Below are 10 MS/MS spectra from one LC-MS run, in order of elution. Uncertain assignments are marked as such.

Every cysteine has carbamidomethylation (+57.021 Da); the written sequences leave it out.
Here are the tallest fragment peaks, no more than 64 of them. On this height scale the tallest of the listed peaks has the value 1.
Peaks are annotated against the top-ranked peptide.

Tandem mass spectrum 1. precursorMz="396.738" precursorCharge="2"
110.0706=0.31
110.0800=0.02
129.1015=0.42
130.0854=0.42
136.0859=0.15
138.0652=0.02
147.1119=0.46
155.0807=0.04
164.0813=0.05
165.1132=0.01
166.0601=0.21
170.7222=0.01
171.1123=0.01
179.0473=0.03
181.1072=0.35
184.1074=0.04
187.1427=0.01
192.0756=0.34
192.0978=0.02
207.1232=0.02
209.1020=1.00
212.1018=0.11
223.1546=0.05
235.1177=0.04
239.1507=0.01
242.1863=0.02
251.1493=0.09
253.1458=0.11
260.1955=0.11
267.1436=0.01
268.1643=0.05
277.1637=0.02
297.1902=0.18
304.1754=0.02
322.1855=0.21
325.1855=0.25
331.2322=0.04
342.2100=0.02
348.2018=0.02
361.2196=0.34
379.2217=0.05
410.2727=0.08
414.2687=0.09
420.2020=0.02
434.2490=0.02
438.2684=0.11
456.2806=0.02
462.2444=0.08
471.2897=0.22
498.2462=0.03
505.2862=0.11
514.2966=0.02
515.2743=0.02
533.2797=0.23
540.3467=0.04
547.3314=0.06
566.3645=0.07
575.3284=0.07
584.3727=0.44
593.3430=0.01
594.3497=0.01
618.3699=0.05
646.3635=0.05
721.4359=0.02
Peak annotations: y1 (147.1119) | y2 (260.1955) | y3 (331.2322) | y4 (414.2687) | y5 (471.2897) | y6 (584.3727) | y7 (721.4359) | y7(2+) (361.2196) | b2 (209.1020) | b3 (322.1855) | b5 (462.2444) | b6 (533.2797) | b6(2+) (267.1436) | b7 (646.3635) | y1-H2O (129.1015) | y1-NH3 (130.0854) | y2-H2O (242.1863) | y6-H2O (566.3645) | b3-H2O (304.1754) | b6-H2O (515.2743) | a2 (181.1072) | a5 (434.2490) | a6 (505.2862) | a7 (618.3699) | T[Dehydrated]A internal (155.0807) | LG internal (171.1123) | GT[Dehydrated]A internal (212.1018) | HL-CO internal (223.1546) | HL internal (251.1493) | T[Dehydrated]AL internal (268.1643) | LGT[Dehydrated]A internal (325.1855) | imm. H (110.0706)
Candidate sequences:
- AHLGT[Dehydrated]ALK [0.90]
Modified residues: dehydration on T5
Intensity explained: 75%
From protein: Small ribosomal subunit protein uS12 (RPS23, P62266)

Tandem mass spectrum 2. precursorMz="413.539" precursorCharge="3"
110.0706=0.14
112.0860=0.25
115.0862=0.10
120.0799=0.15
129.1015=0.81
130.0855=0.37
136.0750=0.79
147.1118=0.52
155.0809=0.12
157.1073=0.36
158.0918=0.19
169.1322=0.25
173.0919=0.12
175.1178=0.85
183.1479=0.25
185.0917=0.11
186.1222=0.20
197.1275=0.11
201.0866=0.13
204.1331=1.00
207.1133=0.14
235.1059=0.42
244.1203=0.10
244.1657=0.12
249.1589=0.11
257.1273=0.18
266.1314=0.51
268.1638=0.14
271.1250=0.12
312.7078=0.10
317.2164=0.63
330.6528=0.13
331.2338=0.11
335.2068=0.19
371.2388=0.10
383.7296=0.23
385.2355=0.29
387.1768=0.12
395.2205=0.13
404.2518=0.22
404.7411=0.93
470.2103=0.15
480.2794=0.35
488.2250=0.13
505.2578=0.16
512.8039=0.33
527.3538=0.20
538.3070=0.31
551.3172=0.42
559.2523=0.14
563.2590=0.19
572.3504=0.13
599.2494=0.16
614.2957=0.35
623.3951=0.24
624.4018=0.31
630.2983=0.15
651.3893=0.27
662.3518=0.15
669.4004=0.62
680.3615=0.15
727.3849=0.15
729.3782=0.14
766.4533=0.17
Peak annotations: y1 (147.1118) | y2 (204.1331) | y3 (317.2164) | y4 (480.2794) | y5 (551.3172) | y6 (680.3615) | b5 (559.2523) | y1-H2O (129.1015) | y1-NH3 (130.0855) | y2-H2O (186.1222) | y6-H2O (662.3518) | b4-H2O (470.2103) | b5-H2O(2+) (271.1250) | imm. Y (136.0750)
Candidate sequences:
- M[Oxidation]KET[Dehydrated]AEAYLGK [0.55]
- M[Oxidation]KE[Dehydrated]TAEAYLGK [0.30]
Same sequence; the site is what is uncertain.
From protein: Endoplasmic reticulum chaperone BiP (HSPA5, P11021)

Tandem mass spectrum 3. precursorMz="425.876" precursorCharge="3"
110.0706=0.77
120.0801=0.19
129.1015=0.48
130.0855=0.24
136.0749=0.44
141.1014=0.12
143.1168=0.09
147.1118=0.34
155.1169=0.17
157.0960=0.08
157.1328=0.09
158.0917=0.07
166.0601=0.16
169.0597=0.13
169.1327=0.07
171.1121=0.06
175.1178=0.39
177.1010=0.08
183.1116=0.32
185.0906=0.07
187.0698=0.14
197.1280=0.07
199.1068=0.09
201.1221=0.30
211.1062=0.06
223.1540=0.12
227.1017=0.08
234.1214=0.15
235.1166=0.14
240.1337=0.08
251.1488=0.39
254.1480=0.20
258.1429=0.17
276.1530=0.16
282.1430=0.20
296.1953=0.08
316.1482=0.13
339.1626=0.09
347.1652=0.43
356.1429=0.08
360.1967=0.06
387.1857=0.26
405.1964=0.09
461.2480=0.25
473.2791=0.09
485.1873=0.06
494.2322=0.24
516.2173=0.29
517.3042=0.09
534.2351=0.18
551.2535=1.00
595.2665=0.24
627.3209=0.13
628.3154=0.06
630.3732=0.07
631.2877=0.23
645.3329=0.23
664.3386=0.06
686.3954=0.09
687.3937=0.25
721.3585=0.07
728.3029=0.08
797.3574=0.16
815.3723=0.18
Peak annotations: y1 (147.1118) | y2 (276.1530) | y3 (405.1964) | y4 (534.2351) | y5 (631.2877) | y5(2+) (316.1482) | y7 (815.3723) | b2 (211.1062) | b4 (461.2480) | b6 (645.3329) | y1-H2O (129.1015) | y1-NH3 (130.0855) | y2-H2O (258.1429) | y3-H2O (387.1857) | y7-H2O (797.3574) | b6-H2O (627.3209) | a2 (183.1116) | a3 (296.1953) | PSP internal (282.1430) | PEE internal (356.1429) | PEEE internal (485.1873) | imm. H (110.0706)
Candidate sequences:
- D[Dehydrated]LLHPSPEEEK [0.85]
- something else [0.15]
Modified residues: dehydration on D1
Intensity explained: 40%
From protein: Small ribosomal subunit protein eS27 (RPS27, P42677)

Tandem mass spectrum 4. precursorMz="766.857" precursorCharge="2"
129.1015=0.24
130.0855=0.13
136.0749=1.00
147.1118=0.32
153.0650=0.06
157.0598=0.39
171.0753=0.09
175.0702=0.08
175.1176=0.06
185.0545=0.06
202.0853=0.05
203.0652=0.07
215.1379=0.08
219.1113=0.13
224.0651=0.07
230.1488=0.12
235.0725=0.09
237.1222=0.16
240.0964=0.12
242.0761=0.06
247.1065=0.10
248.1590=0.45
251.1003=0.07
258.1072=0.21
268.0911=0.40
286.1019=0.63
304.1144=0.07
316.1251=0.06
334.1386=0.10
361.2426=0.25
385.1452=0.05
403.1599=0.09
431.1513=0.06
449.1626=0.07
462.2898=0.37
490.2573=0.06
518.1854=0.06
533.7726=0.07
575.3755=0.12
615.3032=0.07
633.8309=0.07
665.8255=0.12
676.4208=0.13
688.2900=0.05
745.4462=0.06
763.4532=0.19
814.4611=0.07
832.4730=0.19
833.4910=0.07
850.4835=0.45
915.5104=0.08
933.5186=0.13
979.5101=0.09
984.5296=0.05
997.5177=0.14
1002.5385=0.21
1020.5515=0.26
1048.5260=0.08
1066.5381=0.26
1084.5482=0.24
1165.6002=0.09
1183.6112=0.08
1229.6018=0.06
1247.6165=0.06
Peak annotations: y1 (147.1118) | y2 (248.1590) | y3 (361.2426) | y4 (462.2898) | y5 (575.3755) | y6 (676.4208) | y7 (763.4532) | y8 (850.4835) | y9 (997.5177) | y10 (1084.5482) | y11 (1247.6165) | y12(2+) (665.8255) | b2 (203.0652) | b3 (286.1019) | b4 (449.1626) | y1-H2O (129.1015) | y1-NH3 (130.0855) | y2-H2O (230.1488) | y7-H2O (745.4462) | y8-H2O (832.4730) | y9-CH4SO (933.5186) | y9-H2O (979.5101) | y9-H2O(2+) (490.2573) | y10-CH4SO (1020.5515) | y10-H2O (1066.5381) | y10-H2O(2+) (533.7726) | y11-CH4SO (1183.6112) | y11-H2O (1229.6018) | y11-H2O(2+) (615.3032) | y12-CH4SO(2+) (633.8309) | b2-H2O (185.0545) | b3-H2O (268.0911) | b4-H2O (431.1513) | b5-H2O (518.1854) | a2 (175.0702) | a3 (258.1072) | ST[Dehydrated]-H2O internal (153.0650) | ST[Dehydrated] internal (171.0753) | TL internal (215.1379) | T[Dehydrated]Y-CO internal (219.1113) | SM[Oxidation] internal (235.0725) | T[Dehydrated]Y internal (247.1065) | YS internal (251.1003) | ST[Dehydrated]Y-H2O internal (316.1251) | ST[Dehydrated]Y internal (334.1386) | imm. Y (136.0749)
Candidate sequences:
- DST[Dehydrated]YSM[Oxidation]SSTLTLTK [0.60]
- DSTYS[Dehydrated]M[Oxidation]SSTLTLTK [0.25]
- something else [0.15]
Same sequence; the site is what is uncertain.

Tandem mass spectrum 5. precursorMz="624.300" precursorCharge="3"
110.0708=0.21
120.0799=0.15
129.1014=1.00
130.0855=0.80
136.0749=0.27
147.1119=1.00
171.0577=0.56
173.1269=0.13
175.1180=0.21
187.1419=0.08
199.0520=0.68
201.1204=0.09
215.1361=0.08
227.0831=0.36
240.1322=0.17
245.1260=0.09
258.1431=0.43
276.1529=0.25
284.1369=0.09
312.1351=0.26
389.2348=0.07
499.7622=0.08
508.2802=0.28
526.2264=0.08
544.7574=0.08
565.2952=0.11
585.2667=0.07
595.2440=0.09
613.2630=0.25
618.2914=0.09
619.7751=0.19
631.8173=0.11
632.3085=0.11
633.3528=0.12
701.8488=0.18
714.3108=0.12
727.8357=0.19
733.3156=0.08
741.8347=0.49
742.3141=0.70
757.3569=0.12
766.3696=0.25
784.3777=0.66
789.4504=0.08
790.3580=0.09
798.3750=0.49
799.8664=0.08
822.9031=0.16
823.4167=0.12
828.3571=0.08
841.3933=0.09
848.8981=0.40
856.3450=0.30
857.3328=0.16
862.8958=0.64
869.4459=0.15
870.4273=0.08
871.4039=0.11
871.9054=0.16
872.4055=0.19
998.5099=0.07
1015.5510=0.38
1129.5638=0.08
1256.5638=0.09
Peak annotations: no assignments
Candidate sequences: no confident match

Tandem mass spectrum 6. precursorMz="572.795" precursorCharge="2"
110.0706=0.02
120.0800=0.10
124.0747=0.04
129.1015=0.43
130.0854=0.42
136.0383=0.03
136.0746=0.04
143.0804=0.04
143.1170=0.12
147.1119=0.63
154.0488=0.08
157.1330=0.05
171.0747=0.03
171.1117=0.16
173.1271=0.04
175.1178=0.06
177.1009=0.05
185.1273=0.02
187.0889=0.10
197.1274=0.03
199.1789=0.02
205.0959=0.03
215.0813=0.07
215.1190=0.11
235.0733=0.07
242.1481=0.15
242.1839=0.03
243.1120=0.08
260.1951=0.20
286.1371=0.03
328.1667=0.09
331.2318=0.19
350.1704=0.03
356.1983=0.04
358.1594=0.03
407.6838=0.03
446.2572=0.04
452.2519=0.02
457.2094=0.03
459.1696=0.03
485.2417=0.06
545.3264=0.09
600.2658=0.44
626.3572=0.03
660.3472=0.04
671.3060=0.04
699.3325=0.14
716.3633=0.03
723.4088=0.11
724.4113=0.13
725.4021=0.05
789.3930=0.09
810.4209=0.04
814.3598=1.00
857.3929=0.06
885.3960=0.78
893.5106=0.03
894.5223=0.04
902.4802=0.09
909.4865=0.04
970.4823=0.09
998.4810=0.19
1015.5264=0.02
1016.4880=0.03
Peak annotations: no assignments
Candidate sequences: no reliable match

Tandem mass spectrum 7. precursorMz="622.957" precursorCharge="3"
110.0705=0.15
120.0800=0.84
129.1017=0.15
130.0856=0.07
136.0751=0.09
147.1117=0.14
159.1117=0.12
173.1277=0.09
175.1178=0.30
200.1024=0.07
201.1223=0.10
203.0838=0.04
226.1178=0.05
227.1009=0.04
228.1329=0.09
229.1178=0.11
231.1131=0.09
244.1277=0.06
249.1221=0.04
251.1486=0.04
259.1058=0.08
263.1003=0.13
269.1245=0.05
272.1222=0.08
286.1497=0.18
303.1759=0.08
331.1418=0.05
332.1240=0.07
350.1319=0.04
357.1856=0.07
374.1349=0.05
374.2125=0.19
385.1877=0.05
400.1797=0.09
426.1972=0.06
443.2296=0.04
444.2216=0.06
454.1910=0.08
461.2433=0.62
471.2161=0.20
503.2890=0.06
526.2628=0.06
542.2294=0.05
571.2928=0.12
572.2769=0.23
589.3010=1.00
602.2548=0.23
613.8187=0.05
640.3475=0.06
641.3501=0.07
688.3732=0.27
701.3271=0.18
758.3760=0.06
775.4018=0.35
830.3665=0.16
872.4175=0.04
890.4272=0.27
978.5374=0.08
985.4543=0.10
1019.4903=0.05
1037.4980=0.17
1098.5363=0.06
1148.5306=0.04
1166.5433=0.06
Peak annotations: y1 (175.1178) | y2 (303.1759) | y3 (374.2125) | y4 (461.2433) | y5 (589.3010) | y6 (688.3732) | y7 (775.4018) | y8 (890.4272) | y9 (1037.4980) | y10 (1166.5433) | b3 (272.1222) | b4 (400.1797) | b5 (471.2161) | b6 (602.2548) | b7 (701.3271) | b8 (830.3665) | y2-NH3 (286.1497) | y3-NH3 (357.1856) | y4-H2O (443.2296) | y4-NH3 (444.2216) | y5-H2O (571.2928) | y5-NH3 (572.2769) | y7-NH3 (758.3760) | y8-H2O (872.4175) | y9-H2O (1019.4903) | y10-H2O (1148.5306) | b5-NH3 (454.1910) | a3 (244.1277) | QA internal (200.1024) | VE-CO internal (201.1223) | AM internal (203.0838) | VQ internal (228.1329) | VE internal (229.1178) | MV internal (231.1131) | FD internal (263.1003) | QAM internal (331.1418) | FDS-H2O internal (332.1240) | FDS internal (350.1319) | imm. F (120.0800)
Candidate sequences:
- N[Deamidated]GVQAMVEFDSVQSAQR [0.95]
Modified residues: deamidation on N1
Intensity explained: 79%
From protein: Heterogeneous nuclear ribonucleoprotein L (HNRNPL, P14866)

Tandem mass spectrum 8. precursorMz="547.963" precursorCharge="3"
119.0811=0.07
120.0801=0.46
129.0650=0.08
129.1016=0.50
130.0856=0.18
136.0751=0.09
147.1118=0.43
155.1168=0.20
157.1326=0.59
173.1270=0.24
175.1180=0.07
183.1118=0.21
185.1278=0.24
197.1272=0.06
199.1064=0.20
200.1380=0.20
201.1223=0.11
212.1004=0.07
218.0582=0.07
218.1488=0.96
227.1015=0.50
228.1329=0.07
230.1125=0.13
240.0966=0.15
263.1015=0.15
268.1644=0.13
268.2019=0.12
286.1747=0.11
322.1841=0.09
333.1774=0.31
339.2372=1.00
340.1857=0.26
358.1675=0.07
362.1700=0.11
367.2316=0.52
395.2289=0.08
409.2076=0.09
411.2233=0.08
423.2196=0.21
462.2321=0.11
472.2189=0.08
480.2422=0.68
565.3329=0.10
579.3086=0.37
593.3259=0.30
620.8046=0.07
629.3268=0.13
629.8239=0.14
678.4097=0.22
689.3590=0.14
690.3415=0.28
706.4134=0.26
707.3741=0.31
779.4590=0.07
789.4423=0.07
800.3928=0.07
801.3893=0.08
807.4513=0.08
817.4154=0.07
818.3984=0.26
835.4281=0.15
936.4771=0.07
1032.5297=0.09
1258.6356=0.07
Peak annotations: y1 (147.1118) | y2 (218.1488) | y3 (333.1774) | y4 (480.2422) | y5 (579.3086) | y6 (707.3741) | y7 (835.4281) | y8 (936.4771) | y11(2+) (629.3268) | b2 (185.1278) | b3 (286.1747) | b6 (593.3259) | b7 (706.4134) | b8 (807.4513) | y1-H2O (129.1016) | y1-NH3 (130.0856) | y2-H2O (200.1380) | y2-NH3 (201.1223) | y4-H2O (462.2321) | y6-H2O (689.3590) | y6-NH3 (690.3415) | y7-H2O (817.4154) | y7-NH3 (818.3984) | y7-H2O(2+) (409.2076) | y9-NH3 (1032.5297) | y11-NH3(2+) (620.8046) | b3-H2O (268.1644) | b4-H2O (367.2316) | b8-H2O (789.4423) | a2 (157.1326) | a6 (565.3329) | a8 (779.4590) | VP internal (197.1272) | TQ-H2O internal (212.1004) | QV internal (228.1329) | TQ internal (230.1125) | FD internal (263.1015) | TQQ internal (358.1675) | VFD internal (362.1700) | PE[Dehydrated]LT internal (423.2196) | imm. F (120.0801) | y11(2+) M+1 (629.8239)
Candidate sequences:
- ALTVPE[Dehydrated]LTQQVFDAK [0.85]
- something else [0.15]
Modified residues: dehydration on E6
Intensity explained: 70%
From protein: Tubulin beta chain (TUBB, P07437)

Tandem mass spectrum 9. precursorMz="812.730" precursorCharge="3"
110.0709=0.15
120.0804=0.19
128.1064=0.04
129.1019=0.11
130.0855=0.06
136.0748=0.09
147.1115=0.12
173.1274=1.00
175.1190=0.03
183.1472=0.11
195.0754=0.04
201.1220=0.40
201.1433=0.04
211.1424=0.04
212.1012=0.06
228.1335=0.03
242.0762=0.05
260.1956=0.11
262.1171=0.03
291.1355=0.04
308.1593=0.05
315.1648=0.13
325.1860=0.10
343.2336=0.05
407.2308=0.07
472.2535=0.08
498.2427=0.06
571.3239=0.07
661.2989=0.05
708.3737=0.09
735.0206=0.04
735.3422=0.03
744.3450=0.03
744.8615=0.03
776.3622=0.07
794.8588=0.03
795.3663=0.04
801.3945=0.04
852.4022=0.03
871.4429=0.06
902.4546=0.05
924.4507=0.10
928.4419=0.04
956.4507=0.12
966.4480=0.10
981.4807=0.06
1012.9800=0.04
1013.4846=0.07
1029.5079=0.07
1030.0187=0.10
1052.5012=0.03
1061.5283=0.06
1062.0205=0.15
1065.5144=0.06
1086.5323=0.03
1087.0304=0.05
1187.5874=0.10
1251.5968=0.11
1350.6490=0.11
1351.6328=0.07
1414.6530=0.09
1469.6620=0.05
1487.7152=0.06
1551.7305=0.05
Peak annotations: y1 (147.1115) | y2 (260.1956) | y3 (407.2308) | y8 (966.4480) | y9 (1065.5144) | y11 (1251.5968) | y12 (1414.6530) | y13 (1551.7305) | y13(2+) (776.3622) | y17(2+) (956.4507) | y18(2+) (1012.9800) | y19(2+) (1061.5283) | b2 (201.1220) | b3 (315.1648) | y1-H2O (129.1019) | y1-NH3 (130.0855) | y3-CH4SO (343.2336) | y8-CH4SO (902.4546) | y11-CH4SO (1187.5874) | y12-CH4SO (1350.6490) | y13-CH4SO (1487.7152) | y17-CH4SO(2+) (924.4507) | y19-H2O(2+) (1052.5012) | a2 (173.1274) | PL-CO internal (183.1472) | PL internal (211.1424) | NP internal (212.1012) | IN internal (228.1335) | GGF internal (262.1171) | INP internal (325.1860) | PLGGF internal (472.2535) | PLGGFV internal (571.3239) | imm. H (110.0709) | imm. F (120.0804) | imm. Y (136.0748) | y18(2+) M+1 (1013.4846)
Candidate sequences:
- SINPLGGFVHYGEVTN[Ammonia-loss]DFVM[Oxidation]LK [0.70]
- something else [0.30]

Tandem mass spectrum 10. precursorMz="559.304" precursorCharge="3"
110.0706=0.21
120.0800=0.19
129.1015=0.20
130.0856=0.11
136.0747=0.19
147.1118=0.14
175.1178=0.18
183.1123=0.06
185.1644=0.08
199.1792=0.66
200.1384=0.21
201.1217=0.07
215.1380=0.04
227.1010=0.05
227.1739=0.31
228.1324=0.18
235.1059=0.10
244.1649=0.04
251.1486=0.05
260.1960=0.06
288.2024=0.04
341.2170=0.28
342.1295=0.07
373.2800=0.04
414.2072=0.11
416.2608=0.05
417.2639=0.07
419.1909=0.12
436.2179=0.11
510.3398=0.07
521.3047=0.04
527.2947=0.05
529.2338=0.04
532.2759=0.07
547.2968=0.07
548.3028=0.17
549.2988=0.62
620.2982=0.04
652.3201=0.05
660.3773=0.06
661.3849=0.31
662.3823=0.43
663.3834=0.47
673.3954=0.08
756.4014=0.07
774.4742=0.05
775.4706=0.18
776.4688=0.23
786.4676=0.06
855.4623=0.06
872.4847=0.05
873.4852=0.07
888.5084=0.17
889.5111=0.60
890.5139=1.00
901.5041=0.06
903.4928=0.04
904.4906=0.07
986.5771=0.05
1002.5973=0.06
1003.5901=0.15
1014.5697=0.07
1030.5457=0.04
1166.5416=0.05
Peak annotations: y1 (147.1118) | y2 (260.1960) | y3 (373.2800) | y4 (510.3398) | y5 (673.3954) | y6 (786.4676) | y7 (901.5041) | y8 (1030.5457) | b5 (436.2179) | b6 (549.2988) | b12(2+) (652.3201) | y1-H2O (129.1015) | y1-NH3 (130.0856) | b14-H2O(2+) (756.4014) | a6 (521.3047) | imm. H (110.0706) | imm. Y (136.0747)
Candidate sequences:
- GLAPD[Dehydrated]LPEDLYHLIK [0.80]
- something else [0.20]

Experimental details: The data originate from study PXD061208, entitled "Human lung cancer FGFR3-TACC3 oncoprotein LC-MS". The sample was taken from Homo sapiens. The study looks for interaction partners that may mediate oncogenesis driven by the FGFR3-TACC3 fusion in lung cancer. FLAG immunoprecipitates from A549 cells expressing FGFR3 or one of two FGFR3-TACC3 fusion variants (FTS, FTL) were analysed by label-free quantitative proteomics. Conditions of this sample: strain: A549; material: cell lysate immunoprecipitate; extract: anti-FLAG immunoprecipitation. Digestion enzyme: trypsin. Note that the data were acquired on Orbitrap Exploris 480 with HCD fragmentation.